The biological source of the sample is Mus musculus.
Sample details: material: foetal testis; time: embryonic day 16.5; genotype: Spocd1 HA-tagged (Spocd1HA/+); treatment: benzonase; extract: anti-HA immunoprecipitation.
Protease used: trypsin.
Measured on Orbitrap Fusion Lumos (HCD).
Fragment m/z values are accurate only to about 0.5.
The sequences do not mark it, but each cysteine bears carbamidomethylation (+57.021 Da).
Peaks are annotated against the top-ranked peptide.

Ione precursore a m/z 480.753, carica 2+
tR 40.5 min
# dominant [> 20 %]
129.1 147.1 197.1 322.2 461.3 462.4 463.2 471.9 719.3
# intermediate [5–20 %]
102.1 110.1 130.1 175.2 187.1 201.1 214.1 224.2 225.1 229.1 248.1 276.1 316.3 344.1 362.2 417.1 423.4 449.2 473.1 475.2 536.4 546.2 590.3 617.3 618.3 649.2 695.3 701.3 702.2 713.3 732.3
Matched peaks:
* 129.1 = y1-H2O
* 147.1 = y1
* 214.1 = a2
* 224.2 = b2-H2O
* 225.1 = b2-NH3
* 248.1 = y2
* 344.1 = y3-H2O
* 362.2 = y3
* 461.3 = y4
* 471.9 = prec-H2O²⁺
* 590.3 = y5
* 695.3 = b6-H2O
* 713.3 = b6
* 719.3 = y6
Matches: {"QLEEVNTK": 0.99}
Formula: C40H69N11O16 | Calculated mass: 959.4924 Da | Share of listed intensity explained: 47% | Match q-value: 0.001 | Protein's organism: Mus musculus | Order taken from the database: Q1-L2